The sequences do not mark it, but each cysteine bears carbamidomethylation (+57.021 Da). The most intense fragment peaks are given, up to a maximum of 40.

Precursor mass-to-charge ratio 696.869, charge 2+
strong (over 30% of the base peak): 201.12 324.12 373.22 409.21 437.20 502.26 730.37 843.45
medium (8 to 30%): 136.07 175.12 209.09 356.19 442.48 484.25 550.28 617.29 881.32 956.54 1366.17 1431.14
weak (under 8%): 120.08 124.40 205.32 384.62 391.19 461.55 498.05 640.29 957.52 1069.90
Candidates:
* (pyro)-QPDILLLDEPTR	firm
Share of listed intensity explained: 72%
Bonds covered: 9 of 11
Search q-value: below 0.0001
Fragment ions: [(175.12, "y1"), (209.09, "b2"), (324.12, "b3"), (356.19, "y3-NH3"), (373.22, "y3"), (409.21, "a4"), (437.20, "b4"), (484.25, "y4-H2O"), (502.26, "y4"), (550.28, "b5"), (617.29, "y5"), (730.37, "y6"), (843.45, "y7"), (956.54, "y8")]

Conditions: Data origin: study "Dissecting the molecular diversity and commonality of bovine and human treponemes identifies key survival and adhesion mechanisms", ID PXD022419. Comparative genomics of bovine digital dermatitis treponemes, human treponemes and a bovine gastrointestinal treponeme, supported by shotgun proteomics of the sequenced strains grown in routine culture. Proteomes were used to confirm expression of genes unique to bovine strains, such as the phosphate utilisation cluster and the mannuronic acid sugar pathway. Recorded for this sample: material: cell pellet. Protease: trypsin. Measured on Q Exactive.